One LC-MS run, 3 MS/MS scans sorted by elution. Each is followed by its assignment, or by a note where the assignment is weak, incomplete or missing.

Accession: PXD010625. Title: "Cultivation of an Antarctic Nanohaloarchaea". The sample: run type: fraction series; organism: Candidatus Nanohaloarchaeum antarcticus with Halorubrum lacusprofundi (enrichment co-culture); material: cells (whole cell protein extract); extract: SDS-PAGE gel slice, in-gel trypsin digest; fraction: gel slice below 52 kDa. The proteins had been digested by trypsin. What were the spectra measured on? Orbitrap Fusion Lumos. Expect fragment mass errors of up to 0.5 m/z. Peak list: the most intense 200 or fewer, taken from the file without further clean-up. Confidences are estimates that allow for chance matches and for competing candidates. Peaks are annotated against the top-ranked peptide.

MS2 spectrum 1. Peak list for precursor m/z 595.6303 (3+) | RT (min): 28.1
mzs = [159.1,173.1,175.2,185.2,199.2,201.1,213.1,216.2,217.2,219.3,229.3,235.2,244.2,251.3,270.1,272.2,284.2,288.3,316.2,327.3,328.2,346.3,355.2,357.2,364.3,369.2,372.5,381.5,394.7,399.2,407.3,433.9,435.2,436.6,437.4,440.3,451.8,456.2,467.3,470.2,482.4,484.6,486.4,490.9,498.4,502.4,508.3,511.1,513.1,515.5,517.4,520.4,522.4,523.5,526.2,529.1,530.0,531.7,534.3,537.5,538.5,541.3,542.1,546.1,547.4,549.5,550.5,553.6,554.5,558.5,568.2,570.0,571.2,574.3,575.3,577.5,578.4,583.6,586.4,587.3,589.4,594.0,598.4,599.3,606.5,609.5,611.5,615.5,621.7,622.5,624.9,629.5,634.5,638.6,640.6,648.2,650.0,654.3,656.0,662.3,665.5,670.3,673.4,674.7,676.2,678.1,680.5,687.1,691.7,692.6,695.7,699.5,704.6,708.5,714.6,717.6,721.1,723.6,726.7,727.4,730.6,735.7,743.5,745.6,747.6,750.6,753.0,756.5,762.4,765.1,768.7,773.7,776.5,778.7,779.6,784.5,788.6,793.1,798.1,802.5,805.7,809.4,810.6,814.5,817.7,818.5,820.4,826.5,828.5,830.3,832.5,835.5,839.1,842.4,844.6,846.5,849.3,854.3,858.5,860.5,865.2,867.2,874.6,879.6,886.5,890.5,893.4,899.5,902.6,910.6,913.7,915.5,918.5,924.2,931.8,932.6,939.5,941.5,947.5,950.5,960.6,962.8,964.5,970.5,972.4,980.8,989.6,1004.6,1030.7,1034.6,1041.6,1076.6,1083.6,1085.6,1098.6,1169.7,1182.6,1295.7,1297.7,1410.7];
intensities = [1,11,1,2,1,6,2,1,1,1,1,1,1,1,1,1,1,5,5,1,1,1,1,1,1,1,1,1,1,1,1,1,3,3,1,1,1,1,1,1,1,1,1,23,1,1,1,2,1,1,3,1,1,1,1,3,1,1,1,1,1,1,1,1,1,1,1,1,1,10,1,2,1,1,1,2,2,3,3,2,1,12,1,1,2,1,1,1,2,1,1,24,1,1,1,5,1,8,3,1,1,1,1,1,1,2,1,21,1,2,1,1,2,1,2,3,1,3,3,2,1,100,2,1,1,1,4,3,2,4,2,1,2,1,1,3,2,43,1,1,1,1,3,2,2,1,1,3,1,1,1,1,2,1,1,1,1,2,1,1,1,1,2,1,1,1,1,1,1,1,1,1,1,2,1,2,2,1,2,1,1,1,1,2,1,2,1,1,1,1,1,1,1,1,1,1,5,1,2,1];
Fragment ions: 558.5 [y(10)++] | 629.5 [y(12)++] | 687.1 [y(13)++] | 735.7 [y(14)++] | 490.9 [y(14)+++] | 793.1 [y(15)++] | 529.1 [y(15)+++] | 201.1 [b(2)] | 316.2 [b(3)] | 1297.7 [b(13)] | 173.1 [a(2)]
Candidate sequences:
#1 SLDPDAAGGEERVAELR	0.99
Modified residues: none
Matched intensity: 48%

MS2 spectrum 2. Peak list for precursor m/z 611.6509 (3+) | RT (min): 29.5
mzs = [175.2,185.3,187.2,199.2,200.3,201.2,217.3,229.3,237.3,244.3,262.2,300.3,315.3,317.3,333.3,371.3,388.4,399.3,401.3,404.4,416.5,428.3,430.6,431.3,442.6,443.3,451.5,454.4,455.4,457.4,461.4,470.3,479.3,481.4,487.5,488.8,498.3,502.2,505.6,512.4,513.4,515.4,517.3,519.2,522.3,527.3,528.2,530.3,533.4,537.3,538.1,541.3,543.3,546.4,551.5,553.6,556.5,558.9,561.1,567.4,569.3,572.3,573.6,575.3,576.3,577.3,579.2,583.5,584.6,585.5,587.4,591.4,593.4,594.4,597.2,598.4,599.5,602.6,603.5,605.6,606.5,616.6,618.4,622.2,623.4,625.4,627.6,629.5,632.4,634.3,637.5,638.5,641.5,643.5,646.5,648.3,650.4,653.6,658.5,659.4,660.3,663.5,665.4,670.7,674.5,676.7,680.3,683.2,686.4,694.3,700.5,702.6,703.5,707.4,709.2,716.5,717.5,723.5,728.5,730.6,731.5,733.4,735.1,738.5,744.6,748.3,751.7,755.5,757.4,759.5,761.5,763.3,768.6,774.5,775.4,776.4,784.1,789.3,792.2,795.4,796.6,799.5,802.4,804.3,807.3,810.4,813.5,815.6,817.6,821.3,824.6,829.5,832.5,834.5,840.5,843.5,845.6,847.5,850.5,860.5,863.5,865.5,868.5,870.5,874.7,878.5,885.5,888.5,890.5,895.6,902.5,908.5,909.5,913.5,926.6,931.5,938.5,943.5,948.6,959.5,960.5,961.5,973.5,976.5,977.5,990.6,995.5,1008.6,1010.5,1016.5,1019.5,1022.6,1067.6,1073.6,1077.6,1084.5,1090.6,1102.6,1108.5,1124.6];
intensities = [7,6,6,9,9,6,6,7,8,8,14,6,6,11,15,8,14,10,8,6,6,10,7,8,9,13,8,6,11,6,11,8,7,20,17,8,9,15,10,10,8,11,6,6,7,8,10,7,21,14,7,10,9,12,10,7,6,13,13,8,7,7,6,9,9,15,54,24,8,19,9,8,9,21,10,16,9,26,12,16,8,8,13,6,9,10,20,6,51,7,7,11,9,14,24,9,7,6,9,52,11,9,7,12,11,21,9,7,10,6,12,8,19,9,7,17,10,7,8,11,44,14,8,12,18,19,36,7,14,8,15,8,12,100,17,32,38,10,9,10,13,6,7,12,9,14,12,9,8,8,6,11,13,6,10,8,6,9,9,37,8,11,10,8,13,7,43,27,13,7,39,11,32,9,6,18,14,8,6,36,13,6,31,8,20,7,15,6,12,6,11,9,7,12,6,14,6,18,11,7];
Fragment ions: 317.3 [y(3)] | 388.4 [y(4)] | 659.4 [y(7)] | 774.5 [y(8)] | 902.5 [y(9)] | 973.5 [y(10)] | 1102.6 [y(11)] | 888.5 [y(17)++] | 333.3 [b(3)] | 404.4 [b(4)] | 533.4 [b(5)] | 632.4 [b(6)] | 731.5 [b(7)] | 860.5 [b(8)] | 931.5 [b(9)] | 616.6 [b(12)++] | 300.3 [y(3)-NH3] | 371.3 [y(4)-NH3] | 470.3 [y(5)-NH3] | 757.4 [y(8)-NH3] | 315.3 [b(3)-H2O] | 843.5 [b(8)-NH3] | 660.3 [y(7) isotope] | 775.4 [y(8) isotope]
Candidate sequences:
#1 GFKAEVVEAQDGDVAGLK	0.99
Modified residues: none
Matched intensity: 22%

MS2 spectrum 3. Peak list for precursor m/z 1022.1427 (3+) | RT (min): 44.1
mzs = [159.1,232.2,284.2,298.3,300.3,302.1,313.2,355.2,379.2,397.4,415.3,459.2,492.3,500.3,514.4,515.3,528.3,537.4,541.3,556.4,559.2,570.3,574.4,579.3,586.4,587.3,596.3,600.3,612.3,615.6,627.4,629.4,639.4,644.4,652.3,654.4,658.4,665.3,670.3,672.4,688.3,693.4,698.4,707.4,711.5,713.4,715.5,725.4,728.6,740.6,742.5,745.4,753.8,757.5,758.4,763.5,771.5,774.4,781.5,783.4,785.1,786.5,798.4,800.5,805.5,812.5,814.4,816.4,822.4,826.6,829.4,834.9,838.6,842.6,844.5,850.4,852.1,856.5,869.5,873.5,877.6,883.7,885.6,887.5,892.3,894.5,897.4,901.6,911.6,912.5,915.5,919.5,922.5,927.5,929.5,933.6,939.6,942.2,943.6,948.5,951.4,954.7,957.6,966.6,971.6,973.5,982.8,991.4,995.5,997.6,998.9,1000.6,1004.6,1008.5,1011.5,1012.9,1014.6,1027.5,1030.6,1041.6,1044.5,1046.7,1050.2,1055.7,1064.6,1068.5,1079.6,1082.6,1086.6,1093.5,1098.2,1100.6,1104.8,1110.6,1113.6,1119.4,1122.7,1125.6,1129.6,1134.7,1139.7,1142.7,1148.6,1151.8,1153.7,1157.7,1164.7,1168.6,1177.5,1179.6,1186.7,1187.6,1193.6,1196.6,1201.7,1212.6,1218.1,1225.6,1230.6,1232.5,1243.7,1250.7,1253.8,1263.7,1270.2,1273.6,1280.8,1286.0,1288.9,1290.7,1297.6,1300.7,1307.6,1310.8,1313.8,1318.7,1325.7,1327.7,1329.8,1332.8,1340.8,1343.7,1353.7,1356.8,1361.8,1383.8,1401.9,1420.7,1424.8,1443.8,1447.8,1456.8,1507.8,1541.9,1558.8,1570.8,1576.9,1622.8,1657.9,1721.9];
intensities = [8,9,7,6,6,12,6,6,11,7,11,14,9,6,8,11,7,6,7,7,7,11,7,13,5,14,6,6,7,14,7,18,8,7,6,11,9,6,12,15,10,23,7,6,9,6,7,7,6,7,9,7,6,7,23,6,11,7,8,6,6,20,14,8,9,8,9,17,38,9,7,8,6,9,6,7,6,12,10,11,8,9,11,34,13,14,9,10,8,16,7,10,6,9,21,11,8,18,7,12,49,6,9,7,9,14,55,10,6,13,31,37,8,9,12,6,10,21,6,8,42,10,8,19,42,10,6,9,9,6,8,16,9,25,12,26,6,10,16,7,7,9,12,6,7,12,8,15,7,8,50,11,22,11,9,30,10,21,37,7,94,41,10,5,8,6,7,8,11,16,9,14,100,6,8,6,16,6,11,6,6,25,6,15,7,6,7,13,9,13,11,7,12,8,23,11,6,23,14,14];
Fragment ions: none
Candidate sequences: unidentified